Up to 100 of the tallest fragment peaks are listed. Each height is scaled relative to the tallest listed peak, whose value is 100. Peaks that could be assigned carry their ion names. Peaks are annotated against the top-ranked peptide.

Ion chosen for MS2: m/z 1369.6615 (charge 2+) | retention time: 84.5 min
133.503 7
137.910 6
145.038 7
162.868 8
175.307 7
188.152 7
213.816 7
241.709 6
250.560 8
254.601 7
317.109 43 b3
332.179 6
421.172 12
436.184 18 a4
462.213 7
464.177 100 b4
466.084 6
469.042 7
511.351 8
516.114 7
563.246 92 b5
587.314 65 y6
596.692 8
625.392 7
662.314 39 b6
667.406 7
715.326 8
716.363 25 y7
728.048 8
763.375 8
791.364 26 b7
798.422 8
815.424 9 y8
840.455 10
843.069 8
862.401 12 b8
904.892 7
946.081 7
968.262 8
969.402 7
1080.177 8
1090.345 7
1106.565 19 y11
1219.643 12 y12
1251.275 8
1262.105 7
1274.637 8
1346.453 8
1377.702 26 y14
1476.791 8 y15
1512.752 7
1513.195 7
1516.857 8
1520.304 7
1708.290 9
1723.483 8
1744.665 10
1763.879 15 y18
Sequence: [Carbamyl]-SADFVVEAIGDDVGTLGFSVEGPSQAK, 0.99
Theoretical neutral mass: 2737.3083 Da
Precursor error: +0.1 ppm
Intensity explained: 61%
Source protein: Filamin-A (FLNA, P21333)
Residues: 594-620
Organism: Homo sapiens

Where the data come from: Source organism: Homo sapiens. Recorded for this sample: clinical group: histologically normal; time: adult; material: monocytes; extract: basic reversed-phase peptide fractionation; method: basic reversed-phase fractionation, LTQ Orbitrap Elite; fraction: 12. enzyme=trypsin. Method used for fragmentation: HCD.